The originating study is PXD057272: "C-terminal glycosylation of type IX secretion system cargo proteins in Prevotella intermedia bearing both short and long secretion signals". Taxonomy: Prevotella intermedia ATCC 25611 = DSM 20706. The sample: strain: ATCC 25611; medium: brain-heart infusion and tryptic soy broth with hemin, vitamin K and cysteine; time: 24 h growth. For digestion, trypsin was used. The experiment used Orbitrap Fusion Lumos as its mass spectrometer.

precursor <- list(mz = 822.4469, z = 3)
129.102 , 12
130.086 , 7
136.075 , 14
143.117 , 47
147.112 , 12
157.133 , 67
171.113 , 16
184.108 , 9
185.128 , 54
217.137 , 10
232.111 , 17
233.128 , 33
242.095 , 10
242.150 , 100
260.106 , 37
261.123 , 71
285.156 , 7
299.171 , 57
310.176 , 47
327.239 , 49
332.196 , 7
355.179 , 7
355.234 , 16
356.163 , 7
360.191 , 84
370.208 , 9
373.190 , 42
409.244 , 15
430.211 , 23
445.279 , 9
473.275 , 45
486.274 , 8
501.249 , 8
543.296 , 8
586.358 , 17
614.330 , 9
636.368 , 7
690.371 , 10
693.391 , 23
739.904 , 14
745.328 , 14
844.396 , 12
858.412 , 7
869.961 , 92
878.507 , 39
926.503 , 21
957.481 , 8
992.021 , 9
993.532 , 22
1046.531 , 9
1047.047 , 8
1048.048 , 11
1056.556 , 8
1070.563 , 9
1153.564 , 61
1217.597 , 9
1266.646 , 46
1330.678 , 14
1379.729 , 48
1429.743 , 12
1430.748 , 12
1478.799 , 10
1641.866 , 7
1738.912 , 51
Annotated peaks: y1-H2O+ at 129.102, y1-NH3+ at 130.086, Imm-Y at 136.075, int. LG-CO at 143.117, y1+ at 147.112, a2+ at 157.133, int. LG at 171.113, b2+ at 185.128, int. QM-CO at 232.111, int. PY-CO at 233.128, b3+ at 242.150, int. QM at 260.106, int. PY at 261.123, int. GNI at 285.156, int. GIQ at 299.171, y2+ at 310.176, a4+ at 327.239, b4+ at 355.234, int. PYV at 360.191, int. IQM at 373.190, y3+ at 409.244, int. GIQM at 430.211, int. IPYV at 473.275, int. IQMI at 486.274, int. PYVLI at 586.358, b6+ at 614.330, y5+ at 636.368, y12++ at 690.371, y6+ at 693.391, y13++ at 739.904, y15++ at 869.961, y8+ at 878.507, y16++ at 926.503, y17++ at 992.021, y9+ at 993.532, y18-H2O++ at 1047.047, y10+ at 1153.564, y11+ at 1266.646, y12+ at 1379.729, y13+ at 1478.799, y14+ at 1641.866, y15+ at 1738.912
Putative peptide: ALGIQMIPYVLIC[Carbamidomethyl]DGKGNIVYK
ID confidence: confident, 99%
Modified residues: carbamidomethylation on C13
Chemical formula: C113H185N27O30S2
Error: -1.4 ppm
Precursor neutral mass: 2464.319 Da
Residues the ladder does not order: A1-L2, G15-K16, N18-I19